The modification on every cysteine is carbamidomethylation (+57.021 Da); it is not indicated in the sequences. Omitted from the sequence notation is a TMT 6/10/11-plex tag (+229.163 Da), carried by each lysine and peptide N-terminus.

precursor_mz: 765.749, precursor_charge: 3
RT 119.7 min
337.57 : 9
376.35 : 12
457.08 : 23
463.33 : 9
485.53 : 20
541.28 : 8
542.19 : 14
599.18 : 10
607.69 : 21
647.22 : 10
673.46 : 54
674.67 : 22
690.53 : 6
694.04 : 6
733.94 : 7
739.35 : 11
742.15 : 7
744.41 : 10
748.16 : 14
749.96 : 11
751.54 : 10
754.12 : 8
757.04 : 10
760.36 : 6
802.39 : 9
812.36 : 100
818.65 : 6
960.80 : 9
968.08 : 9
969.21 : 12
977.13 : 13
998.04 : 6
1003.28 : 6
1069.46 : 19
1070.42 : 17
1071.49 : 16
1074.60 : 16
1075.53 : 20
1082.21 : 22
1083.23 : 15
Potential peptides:
1. ETSFQM(+15.99)LPISNEPISK: 99%
Modified residues: oxidation on M6 | Elemental formula: C96[13C]8H169N21[15N]2O32S | Calculated monoisotopic mass: 2294.2234 Da | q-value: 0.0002 | Source protein: Leucine-rich repeat transmembrane protein FLRT3 (FLRT3, Q9NZU0) | Position in protein: 591-606 | Species: Homo sapiens
Peak identities: 812.36 b12++; 673.46 y4; 607.69 y9++; 376.35 y1; 969.21 y15++ or b6; 647.22 b9++; 802.39 y5; 463.33 y2; 1003.28 y7; 694.04 b4; 690.53 b10++

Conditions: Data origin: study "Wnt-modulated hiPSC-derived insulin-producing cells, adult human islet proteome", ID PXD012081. In terms of species, the sample is from Homo sapiens. Sample details: run type: fraction series; material: hiPSC-derived pancreatic endocrine cells and adult pancreatic islets (mixed in TMT pool); extract: basic pH reversed-phase peptide fraction. Enzymatic digestion was performed using trypsin. The fragmentation method was CID, and the measurements were made on Orbitrap Fusion. Fragment m/z values are accurate only to about 0.5.